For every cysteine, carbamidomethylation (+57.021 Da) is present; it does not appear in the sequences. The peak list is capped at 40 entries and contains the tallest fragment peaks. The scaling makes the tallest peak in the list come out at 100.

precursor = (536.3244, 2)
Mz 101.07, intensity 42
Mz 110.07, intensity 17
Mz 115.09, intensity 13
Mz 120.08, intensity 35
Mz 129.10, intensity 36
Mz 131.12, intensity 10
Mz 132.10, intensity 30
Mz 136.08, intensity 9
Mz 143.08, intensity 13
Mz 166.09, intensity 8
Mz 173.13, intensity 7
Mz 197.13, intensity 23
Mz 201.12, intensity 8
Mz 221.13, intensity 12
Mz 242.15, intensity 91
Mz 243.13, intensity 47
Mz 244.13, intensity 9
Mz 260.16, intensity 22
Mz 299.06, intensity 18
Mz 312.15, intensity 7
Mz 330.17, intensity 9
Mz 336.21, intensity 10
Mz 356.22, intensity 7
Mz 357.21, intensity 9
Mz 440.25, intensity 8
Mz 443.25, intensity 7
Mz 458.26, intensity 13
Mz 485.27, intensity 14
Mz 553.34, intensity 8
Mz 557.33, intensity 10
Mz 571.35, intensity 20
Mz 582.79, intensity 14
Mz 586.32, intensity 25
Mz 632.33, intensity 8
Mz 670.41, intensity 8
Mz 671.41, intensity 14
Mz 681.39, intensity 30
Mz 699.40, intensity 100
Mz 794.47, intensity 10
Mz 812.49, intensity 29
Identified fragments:
- y1, 132.10
- y2, 260.16
- b2, 143.08
- b3, 242.15
- b5, 485.27
- b6, 586.32
- b7, 699.40
- b8, 812.49
- y2-NH3, 243.13
- y3-NH3, 356.22
- b7-H2O, 681.39
- b8-H2O, 794.47
- a2, 115.09
- a7, 671.41
- internal KD, 244.13
- internal DTI-H2O, 312.15
- internal DTI, 330.17
- internal DTIL, 443.25
- internal KDTI, 458.26
- imm Q, 101.07
Potential peptides:
  AAVKDTILQL | near certain, 99%
PTMs: none
Precursor error: +0.6 ppm
Matched intensity: 66%
Neutral mass: 1070.634 Da
Stretches of unproven order: K4-D5

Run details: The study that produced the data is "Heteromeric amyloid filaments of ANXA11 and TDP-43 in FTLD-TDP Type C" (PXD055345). Species of origin: Homo sapiens. Recorded for this sample: material: prefrontal cortex, sarkosyl-insoluble filament extract; clinical group: FTLD-TDP type C; extract: sarkosyl-insoluble, chymotrypsin digest; fraction: 3. Cleavage enzyme: chymotrypsin. Instrument: Q Exactive Plus, HCD.